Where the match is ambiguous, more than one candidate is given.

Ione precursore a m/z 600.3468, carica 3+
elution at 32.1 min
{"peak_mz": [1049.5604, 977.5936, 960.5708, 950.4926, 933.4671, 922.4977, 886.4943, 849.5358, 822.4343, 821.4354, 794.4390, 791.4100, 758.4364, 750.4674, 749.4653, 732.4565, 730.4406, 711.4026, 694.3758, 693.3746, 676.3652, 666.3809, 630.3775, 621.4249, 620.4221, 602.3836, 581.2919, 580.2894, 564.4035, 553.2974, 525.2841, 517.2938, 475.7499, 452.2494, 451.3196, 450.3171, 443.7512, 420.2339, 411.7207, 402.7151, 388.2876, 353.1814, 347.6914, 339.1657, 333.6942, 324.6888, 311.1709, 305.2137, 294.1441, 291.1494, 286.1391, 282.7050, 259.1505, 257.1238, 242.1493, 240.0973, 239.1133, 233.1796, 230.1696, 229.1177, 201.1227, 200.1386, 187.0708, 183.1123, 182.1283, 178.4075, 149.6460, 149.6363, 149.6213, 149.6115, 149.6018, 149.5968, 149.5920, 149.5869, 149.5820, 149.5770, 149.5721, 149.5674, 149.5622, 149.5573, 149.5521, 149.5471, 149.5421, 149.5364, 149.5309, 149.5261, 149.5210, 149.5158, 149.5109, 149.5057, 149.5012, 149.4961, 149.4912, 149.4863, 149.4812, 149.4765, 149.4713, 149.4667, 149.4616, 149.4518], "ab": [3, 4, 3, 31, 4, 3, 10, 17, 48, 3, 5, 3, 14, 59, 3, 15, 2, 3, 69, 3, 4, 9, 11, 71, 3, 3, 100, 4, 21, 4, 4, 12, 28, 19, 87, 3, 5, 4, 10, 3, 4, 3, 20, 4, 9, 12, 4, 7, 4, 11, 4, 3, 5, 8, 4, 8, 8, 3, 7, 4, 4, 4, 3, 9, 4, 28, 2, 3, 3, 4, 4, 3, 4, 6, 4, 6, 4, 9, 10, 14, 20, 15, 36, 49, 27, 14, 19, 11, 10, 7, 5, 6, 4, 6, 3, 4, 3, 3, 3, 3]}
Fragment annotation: y1 = 451.32; y2 = 564.40; y2^2+ = 282.71; y3 = 621.42; y4 = 750.47; y5 = 849.54; y6 = 977.59; b1 = 452.25; b2 = 581.29; b3 = 694.38; b4 = 822.43; b5 = 950.49; b6 = 1049.56; y4-H2O = 732.46; y6-NH3 = 960.57; b2-CH4SO = 517.29; b3-CH4SO = 630.38; b3-H2O = 676.37; b4-CH4SO = 758.44; b5-CH4SO = 886.49; b5-NH3 = 933.47; a2 = 553.30; a3 = 666.38; a4 = 794.44; a5 = 922.50; internal-EG = 187.07; internal-VE-CO = 201.12; internal-VE = 229.12; internal-LQ = 242.15; internal-QQ = 257.12; internal-VEG = 286.14; whole tag = 305.21
Match: [TMTpro]-M[Oxidation]ELQQVEGLK[TMTpro] - 0.99
Elemental formula: C66[13C]14H137N15[15N]4O24S; Precursor mass error: +1.7 ppm; Share of listed intensity explained: 54%; Bond coverage: 9 of 9; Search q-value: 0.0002; Protein: RUN and FYVE domain-containing protein 1 (RUFY1, Q96T51); Taxon: Homo sapiens; Neutral mass: 1798.019 Da; Residues the ladder does not order: none

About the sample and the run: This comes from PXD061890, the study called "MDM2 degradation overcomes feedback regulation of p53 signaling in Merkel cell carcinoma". Source organism: Homo sapiens. Cleavage enzyme: trypsin. MS instrument: Orbitrap Fusion Lumos | fragmentation: HCD.